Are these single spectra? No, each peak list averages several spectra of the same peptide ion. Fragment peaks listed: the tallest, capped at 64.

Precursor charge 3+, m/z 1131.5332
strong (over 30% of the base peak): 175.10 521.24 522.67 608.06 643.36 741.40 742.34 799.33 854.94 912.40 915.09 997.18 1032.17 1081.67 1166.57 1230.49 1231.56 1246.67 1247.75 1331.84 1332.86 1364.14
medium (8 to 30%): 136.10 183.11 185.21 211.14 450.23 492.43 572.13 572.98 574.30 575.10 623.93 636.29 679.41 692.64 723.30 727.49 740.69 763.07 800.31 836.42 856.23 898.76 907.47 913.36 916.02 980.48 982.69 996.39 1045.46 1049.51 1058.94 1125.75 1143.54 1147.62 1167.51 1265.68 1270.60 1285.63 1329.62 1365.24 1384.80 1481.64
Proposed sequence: VIEDHEIAHVAAVSAGN(deam)DYAVGNM(ox)IYDAFQR
How sure: favoured
Lower-ranked matches: VIEDHEIAHVAAVSAGNDYAVGN(deam)M(ox)IYDAFQR (outside chance)
Localization is not certain.
Fragment annotation (best match): 136.10 is Y immonium | 175.10 is y(1) | 185.21 is a(2) | 450.23 is y(3) | 521.24 is y(4) | 522.67 is b(9)(2+) | 608.06 is b(11)(2+) | 636.29 is y(5) | 643.36 is b(12)(2+) | 723.30 is b(6) | 740.69 is b(22)(3+) | 763.07 is b(15)-H2O(2+) | 799.33 is y(6) | 836.42 is b(7) | 907.47 is b(8) | 912.40 is y(7) | 913.36 is y(7) isotope | 997.18 is b(19)(2+) | 1032.17 is b(20)(2+) | 1045.46 is y(19)-H2O(2+) | 1143.54 is b(10) | 1230.49 is y(10) | 1231.56 is y(10) isotope | 1285.63 is b(12) | 1329.62 is y(11) | 1384.80 is b(13)

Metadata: Organism(s): Zea mays. Fragmentation by HCD. Low-resolution MS/MS; allow 0.5 m/z on fragment masses.